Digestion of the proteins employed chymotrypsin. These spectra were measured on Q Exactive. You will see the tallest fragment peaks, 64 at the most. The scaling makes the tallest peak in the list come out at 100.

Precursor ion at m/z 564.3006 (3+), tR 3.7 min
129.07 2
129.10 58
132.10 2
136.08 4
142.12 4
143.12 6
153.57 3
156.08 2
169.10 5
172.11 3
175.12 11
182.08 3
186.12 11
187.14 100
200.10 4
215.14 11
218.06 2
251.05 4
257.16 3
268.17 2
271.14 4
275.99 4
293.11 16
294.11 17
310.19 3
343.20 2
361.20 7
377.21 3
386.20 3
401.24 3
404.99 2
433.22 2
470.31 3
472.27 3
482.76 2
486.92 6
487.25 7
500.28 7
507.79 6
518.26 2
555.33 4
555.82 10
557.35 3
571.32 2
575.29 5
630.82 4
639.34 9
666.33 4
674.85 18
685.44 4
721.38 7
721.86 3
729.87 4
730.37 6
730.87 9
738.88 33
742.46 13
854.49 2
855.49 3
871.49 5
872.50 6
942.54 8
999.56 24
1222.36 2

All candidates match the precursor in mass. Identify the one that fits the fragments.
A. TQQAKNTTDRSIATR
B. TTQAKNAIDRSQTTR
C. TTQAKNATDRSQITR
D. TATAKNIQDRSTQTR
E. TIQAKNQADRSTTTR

Best fit: E
Matching the b and y ions to the spectrum gives 1 for A, 2 for B, 1 for C, 1 for D and 10 for E.

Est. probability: 99%
Annotated peaks:
m/z 187.14: a2+
m/z 738.88: y13++
m/z 674.85: y12++
m/z 175.12: y1+
m/z 215.14: b2+
m/z 730.87: y13-NH3++ iso1
m/z 639.34: y11++
m/z 361.20: y6++
m/z 730.37: y13-NH3++
m/z 575.29: y10++
m/z 200.10: QA internal
m/z 630.82: y11-NH3++
m/z 729.87: y13-H2O++
m/z 666.33: y12-NH3++
m/z 172.11: QA-CO internal
m/z 377.21: y3+
m/z 343.20: b3+
m/z 518.26: y9++